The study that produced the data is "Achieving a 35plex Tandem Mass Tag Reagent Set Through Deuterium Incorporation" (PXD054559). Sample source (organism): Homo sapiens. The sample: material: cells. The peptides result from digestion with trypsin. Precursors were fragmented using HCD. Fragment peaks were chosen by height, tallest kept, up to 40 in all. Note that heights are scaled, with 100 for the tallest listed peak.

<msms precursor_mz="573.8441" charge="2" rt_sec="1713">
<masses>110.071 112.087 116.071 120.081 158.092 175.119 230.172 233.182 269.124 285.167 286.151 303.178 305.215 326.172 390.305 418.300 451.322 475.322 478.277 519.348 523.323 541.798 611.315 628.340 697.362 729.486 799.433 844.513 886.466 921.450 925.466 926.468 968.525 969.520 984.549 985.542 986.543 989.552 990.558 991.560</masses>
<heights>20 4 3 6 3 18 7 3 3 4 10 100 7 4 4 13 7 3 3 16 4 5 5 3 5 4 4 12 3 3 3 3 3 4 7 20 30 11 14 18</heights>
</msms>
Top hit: [TMTpro]-LTPLDQR
Probability correct: 0.95
Formula: C44[13C]7H88N12[15N]2O15
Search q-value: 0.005
Species: Homo sapiens
Measured neutral mass: 1145.674 Da
Fragment annotation: y1 (175.119), y2 (303.178), y5 (628.340), b1 (418.300), b2 (519.348), b4 (729.486), b5 (844.513), y1-NH3 (158.092), y2-H2O (285.167), y2-NH3 (286.151), y5-NH3 (611.315), a1 (390.305), int(PLD) (326.172), R-NH3 immonium (112.087), cleaved tag (305.215)